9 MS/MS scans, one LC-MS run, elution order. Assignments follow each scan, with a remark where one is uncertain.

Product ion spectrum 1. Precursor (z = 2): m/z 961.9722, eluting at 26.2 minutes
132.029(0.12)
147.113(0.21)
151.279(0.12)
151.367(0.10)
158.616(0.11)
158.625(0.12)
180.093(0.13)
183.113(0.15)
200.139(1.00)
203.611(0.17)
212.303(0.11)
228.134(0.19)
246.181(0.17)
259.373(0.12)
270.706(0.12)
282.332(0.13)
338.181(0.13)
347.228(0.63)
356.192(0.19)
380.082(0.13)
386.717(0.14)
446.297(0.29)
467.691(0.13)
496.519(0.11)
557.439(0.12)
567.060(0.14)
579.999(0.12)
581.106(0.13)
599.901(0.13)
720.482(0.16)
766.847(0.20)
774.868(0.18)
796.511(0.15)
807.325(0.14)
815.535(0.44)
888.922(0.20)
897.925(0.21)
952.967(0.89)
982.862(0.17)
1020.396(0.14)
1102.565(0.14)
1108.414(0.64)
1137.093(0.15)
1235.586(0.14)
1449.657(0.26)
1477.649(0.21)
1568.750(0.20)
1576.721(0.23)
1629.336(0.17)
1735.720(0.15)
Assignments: 147.113 is y_1, 200.139 is a_2, 228.134 is b_2, 246.181 is y_2, 338.181 is b_3-H2O, 347.228 is y_3, 356.192 is b_3, 446.297 is y_4, 807.325 is b_7, 815.535 is y_8, 888.922 is b_17^2+, 952.967 is precursor-H2O^2+, 1108.414 is b_10, 1449.657 is a_14, 1477.649 is b_14, 1576.721 is b_15
Top candidate: NLQGENEGEDKGAIVTVK with a sodium ion in place of a proton (+21.982 Da) (unlocalised) (uncertain, 40%)
Observed mass: 1921.930 Da

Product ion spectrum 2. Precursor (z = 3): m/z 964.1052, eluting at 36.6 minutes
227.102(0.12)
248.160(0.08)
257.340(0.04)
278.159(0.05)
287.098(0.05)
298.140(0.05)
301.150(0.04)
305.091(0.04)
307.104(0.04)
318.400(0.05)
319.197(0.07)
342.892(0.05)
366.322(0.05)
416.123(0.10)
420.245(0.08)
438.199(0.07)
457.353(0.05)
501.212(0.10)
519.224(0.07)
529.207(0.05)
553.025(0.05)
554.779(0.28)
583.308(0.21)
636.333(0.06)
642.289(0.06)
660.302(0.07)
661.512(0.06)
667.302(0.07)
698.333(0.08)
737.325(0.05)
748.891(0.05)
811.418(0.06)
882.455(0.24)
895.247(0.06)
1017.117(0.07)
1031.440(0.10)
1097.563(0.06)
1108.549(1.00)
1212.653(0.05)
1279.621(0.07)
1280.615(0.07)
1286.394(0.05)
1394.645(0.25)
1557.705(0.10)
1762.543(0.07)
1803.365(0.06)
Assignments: 227.102 is int(PE), 248.160 is y_2, 287.098 is int(N[+0.9840]GN), 298.140 is int(PEA), 301.150 is int(SVN), 305.091 is int(GSC[+57.0215]), 319.197 is y_3, 416.123 is b_4-H2O, 420.245 is y_4, 529.207 is b_5-H2O, 554.779 is y_10^2+, 583.308 is y_5, 642.289 is b_6-H2O, 660.302 is b_6, 698.333 is y_6, 811.418 is y_7, 882.455 is y_8, 1031.440 is b_10-H2O, 1108.549 is y_10, 1279.621 is y_12, 1280.615 is y_12 isotope, 1394.645 is y_13, 1557.705 is y_14
Top candidate: EGSC[+57.0215]IINSTSVNAYN[+0.9840]GNPEALDYTATK (favoured, 80%); else EGSC[+57.0215]IINSTSVNAYNGN[+0.9840]PEALDYTATK (outside chance, 10%)
Too few site-determining ions to place the modification firmly.
From protein: Uncharacterized protein (LOC100809384, A0A0R0J965); Position in protein: 201-227; Observed mass: 2889.294 Da

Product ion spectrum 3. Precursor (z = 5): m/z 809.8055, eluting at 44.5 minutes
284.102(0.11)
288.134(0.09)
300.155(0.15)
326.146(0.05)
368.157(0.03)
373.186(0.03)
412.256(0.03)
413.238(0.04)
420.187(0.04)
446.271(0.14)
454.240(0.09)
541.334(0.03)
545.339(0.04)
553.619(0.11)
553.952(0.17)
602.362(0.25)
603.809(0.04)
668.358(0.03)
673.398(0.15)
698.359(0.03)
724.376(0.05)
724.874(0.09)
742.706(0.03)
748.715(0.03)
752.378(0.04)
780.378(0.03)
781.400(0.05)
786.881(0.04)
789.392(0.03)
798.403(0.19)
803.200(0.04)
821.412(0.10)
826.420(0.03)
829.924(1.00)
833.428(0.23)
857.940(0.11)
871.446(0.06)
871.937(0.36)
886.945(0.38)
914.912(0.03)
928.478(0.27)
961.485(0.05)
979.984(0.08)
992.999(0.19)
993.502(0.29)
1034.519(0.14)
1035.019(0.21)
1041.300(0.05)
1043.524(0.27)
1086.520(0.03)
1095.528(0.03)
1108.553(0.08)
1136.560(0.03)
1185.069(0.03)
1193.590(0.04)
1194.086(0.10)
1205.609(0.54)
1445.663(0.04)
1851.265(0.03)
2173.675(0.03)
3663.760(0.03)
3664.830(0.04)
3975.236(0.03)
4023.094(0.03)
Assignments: 288.134 is int(TW), 300.155 is b_3, 326.146 is int(NPN), 373.186 is int(PFQ), 413.238 is b_4, 446.271 is y_4, 454.240 is int(PNNK), 541.334 is b_5, 545.339 is y_5, 553.619 is y_15^3+, 553.952 is y_15^3+ isotope, 602.362 is y_6, 673.398 is y_7, 698.359 is int(PNNKPF), 724.376 is y_13^2+, 724.874 is y_13^2+ isotope, 781.400 is y_14^2+, 789.392 is b_15-H2O^2+, 798.403 is b_15^2+, 821.412 is y_15-NH3^2+, 829.924 is y_15^2+, 833.428 is y_8, 871.937 is b_16^2+, 886.945 is y_16^2+, 928.478 is b_17^2+, 961.485 is y_9, 979.984 is y_17^2+, 992.999 is b_18^2+, 993.502 is b_18^2+ isotope, 1034.519 is b_19-H2O^2+, 1035.019 is b_19-NH3^2+, 1043.524 is b_19^2+, 1086.520 is y_19-NH3^2+, 1108.553 is y_10, 1136.560 is b_20^2+, 1185.069 is b_21-NH3^2+, 1193.590 is b_21^2+, 1194.086 is b_21^2+ isotope, 1205.609 is y_11
Top candidate: LN[+0.9840]ALKPDNRIESEGGFIETWNPNNKPFQC[+57.0215]AGVALSR via the M+1 peak (probable, 90%)
Mods: deamidation on N2 and carbamidomethylation on C29; Molecular formula: C177H275N51O56S; Observed mass: 4043.991 Da (M+1 peak); Residues the ladder does not order: L1-A3, P6-G15, N24-K25, A33-R36

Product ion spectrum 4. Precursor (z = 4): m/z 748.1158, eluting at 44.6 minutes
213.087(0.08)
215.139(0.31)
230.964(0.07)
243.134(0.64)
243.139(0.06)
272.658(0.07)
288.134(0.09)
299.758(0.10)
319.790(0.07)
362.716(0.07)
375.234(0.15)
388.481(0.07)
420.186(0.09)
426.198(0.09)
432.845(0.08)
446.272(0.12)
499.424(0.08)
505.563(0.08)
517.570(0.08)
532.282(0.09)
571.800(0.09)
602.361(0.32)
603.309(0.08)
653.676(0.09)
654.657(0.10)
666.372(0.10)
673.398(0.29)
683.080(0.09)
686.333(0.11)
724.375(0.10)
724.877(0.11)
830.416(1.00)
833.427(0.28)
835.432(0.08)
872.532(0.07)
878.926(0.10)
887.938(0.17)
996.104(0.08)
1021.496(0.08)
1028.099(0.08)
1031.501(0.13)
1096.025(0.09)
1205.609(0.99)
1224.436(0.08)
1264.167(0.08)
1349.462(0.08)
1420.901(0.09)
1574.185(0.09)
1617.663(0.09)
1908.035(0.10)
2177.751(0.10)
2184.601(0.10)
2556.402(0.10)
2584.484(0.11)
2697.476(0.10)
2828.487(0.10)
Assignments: 213.087 is int(N[+0.9840]P), 215.139 is a_2, 243.134 is b_2, 288.134 is int(TW), 375.234 is y_3, 446.272 is y_4, 602.361 is y_6, 603.309 is y_11^2+, 673.398 is y_7, 686.333 is b_7, 724.375 is y_13^2+, 724.877 is y_13^2+ isotope, 830.416 is y_15^2+, 833.427 is y_8, 878.926 is y_16-H2O^2+, 887.938 is y_16^2+, 1031.501 is y_18^2+, 1096.025 is y_19^2+, 1205.609 is y_11
Top candidate: IESEGGLIETWN[+0.9840]PN[+0.9840]NKPFQC[+57.0215]AGVALSR (favoured, 80%); else IESEGGLIETWN[+0.9840]PNN[+0.9840]KPFQC[+57.0215]AGVALSR (outside chance, 15%)
Too few site-determining ions to place the modification firmly.
From protein: Glycinin G1 (GY1, P04776); Position in protein: 45-71; Observed mass: 2988.434 Da

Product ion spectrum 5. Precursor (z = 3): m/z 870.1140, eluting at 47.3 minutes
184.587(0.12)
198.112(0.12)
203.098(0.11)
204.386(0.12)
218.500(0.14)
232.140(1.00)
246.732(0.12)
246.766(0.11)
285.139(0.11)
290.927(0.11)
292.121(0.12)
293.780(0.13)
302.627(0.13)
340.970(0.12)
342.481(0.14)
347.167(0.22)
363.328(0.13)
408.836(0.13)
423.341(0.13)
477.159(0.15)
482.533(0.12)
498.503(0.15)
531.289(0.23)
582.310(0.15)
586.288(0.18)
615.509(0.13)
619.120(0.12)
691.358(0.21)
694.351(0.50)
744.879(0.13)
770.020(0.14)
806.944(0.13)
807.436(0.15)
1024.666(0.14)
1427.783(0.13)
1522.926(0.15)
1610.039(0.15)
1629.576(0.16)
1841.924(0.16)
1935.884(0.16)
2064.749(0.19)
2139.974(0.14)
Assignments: 232.140 is y_2, 347.167 is y_3, 531.289 is y_5, 586.288 is b_10-H2O^2+, 691.358 is b_6, 694.351 is y_6, 807.436 is y_7
Top candidate: KNAMFVPHYTLNANSIIYALN[+0.9840]GR (probable, 90%)
Mods: deamidation on N21; Molecular formula: C118H182N32O33S; From protein: Glycinin G2 (GY2, P04405); Position in protein: 356-378; Observed mass: 2607.320 Da; Residues the ladder does not order: K1-V6, P7-I16, A19-L20, G22-R23

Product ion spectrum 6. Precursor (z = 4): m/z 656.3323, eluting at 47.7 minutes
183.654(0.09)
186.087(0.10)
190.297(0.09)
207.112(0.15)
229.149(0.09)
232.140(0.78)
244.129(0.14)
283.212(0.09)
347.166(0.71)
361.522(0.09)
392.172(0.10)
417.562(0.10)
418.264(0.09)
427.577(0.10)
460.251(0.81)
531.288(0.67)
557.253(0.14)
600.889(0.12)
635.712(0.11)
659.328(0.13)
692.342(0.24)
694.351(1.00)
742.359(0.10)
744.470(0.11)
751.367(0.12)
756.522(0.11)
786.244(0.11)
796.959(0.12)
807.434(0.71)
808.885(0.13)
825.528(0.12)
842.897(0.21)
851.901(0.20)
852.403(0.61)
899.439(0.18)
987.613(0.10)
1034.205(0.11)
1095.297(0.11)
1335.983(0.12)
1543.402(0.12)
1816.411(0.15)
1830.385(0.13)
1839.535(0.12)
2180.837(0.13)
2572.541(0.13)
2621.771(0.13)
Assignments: 186.087 is int(NA), 232.140 is y_2, 244.129 is b_2, 347.166 is y_3, 460.251 is y_4, 531.288 is y_5, 692.342 is b_6, 694.351 is y_6, 742.359 is b_13-H2O^2+, 751.367 is b_13^2+, 807.434 is y_7, 842.897 is b_15-H2O^2+, 851.901 is b_15^2+, 899.439 is b_16-H2O^2+
Top candidate: KN[+0.9840]AMFVPHYNLNANSIIYALN[+0.9840]GR (probable, 85%)
Mods: deamidation on N2 and deamidation on N21; Molecular formula: C118H180N32O34S; Observed mass: 2621.300 Da; Residues the ladder does not order: K1-N2, A3-V6, P7-A13, N14-S15, G22-R23

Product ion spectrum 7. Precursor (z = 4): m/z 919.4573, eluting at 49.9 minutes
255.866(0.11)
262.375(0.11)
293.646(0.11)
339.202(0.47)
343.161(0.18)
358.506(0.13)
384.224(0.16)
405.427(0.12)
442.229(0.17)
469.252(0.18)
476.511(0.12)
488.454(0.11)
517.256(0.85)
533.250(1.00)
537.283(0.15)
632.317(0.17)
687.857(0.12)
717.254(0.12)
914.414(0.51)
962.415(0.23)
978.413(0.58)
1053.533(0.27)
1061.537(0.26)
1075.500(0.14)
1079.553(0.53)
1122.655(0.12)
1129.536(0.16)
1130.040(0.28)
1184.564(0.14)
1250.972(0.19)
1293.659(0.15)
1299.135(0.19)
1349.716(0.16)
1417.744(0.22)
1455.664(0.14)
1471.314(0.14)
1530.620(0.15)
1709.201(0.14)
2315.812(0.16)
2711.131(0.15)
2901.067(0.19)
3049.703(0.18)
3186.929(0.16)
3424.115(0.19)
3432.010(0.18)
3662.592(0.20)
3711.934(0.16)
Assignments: 339.202 is int(PIQ), 343.161 is int(N[+0.9840]GVA), 384.224 is int(PASK), 442.229 is b_5, 469.252 is y_4-CH4SO, 533.250 is y_4, 537.283 is int(PGPVW), 632.317 is y_5, 914.414 is y_8-CH4SO, 978.413 is y_8, 1061.537 is b_11-H2O, 1079.553 is b_11, 1129.536 is y_20^2+, 1130.040 is y_20^2+ isotope, 1184.564 is y_21-H2O^2+, 1417.744 is b_14
Top candidate: VN[+0.9840]GVAPGPVWTPIQPASKPAEMIQNLGC[+57.0215]EVPM[+15.9949]NR (uncertain, 50%)
Observed mass: 3673.800 Da

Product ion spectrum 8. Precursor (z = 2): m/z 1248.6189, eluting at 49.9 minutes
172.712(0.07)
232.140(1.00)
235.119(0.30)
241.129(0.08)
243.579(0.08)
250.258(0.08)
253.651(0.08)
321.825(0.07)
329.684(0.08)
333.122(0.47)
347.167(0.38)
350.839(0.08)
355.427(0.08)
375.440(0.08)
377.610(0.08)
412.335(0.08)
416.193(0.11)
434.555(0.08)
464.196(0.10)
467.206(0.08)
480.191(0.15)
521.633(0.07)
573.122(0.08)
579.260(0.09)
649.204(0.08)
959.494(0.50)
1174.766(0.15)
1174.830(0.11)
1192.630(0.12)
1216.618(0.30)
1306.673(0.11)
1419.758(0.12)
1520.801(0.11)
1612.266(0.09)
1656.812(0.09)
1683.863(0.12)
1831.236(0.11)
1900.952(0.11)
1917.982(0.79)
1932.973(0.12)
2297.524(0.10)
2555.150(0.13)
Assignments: 232.140 is y_2, 235.119 is int(PH), 333.122 is b_3, 347.167 is y_3, 416.193 is b_4-CH4SO, 480.191 is b_4, 579.260 is b_5, 959.494 is y_17^2+, 1192.630 is y_11, 1216.618 is precursor-CH4SO^2+, 1306.673 is y_12, 1419.758 is y_13, 1520.801 is y_14, 1683.863 is y_15, 1900.952 is y_17-NH3, 1917.982 is y_17
Top candidate: NAM[+15.9949]FVPHYTLNANSIIYALN[+0.9840]GR (probable, 90%)
Mods: oxidation on M3 and deamidation on N20; Molecular formula: C112H170N30O33S; From protein: Glycinin G2 (GY2, P04405); Position in protein: 357-378; Observed mass: 2495.223 Da; Residues the ladder does not order: N1-M3, P6-H7, A12-L19, G21-R22

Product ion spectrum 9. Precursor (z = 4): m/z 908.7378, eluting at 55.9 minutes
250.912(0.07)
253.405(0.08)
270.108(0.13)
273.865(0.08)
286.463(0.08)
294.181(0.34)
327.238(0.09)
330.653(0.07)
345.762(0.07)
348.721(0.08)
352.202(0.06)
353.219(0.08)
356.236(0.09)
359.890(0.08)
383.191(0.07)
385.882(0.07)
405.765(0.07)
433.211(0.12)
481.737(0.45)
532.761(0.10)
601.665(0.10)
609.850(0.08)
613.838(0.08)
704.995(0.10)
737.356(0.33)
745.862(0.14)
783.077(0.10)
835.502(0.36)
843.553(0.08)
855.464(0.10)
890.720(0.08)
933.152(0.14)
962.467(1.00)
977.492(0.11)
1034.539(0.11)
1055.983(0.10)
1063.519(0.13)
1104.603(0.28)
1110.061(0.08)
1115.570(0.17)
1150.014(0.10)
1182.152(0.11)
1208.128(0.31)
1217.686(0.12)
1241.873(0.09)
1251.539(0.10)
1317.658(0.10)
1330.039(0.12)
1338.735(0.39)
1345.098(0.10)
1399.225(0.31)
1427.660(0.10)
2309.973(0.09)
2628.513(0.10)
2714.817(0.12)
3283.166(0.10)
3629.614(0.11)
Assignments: 353.219 is b_4, 835.502 is b_9, 855.464 is y_16^2+, 977.492 is y_18^2+, 1104.603 is b_12, 1115.570 is y_20^2+, 1217.686 is b_13, 1338.735 is y_13
Top candidate: APIAVGNVIPDGILAYLDEENKPQTVSIHSLATGK via the M+1 peak (uncertain, 45%)
Observed mass: 3630.922 Da (M+1 peak)

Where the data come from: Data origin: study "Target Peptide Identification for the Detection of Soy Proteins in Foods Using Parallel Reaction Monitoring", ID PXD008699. Derived from Glycine max. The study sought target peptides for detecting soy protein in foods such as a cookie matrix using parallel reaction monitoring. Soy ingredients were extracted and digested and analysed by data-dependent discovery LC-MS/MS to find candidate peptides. Recorded for this sample: material: seed (soy ingredient); extract: Tris-HCl urea DTT PVPP buffer, tryptic digest. The protein sample was treated with trypsin for digestion. Fragment spectra were generated by HCD and measured on Q Exactive.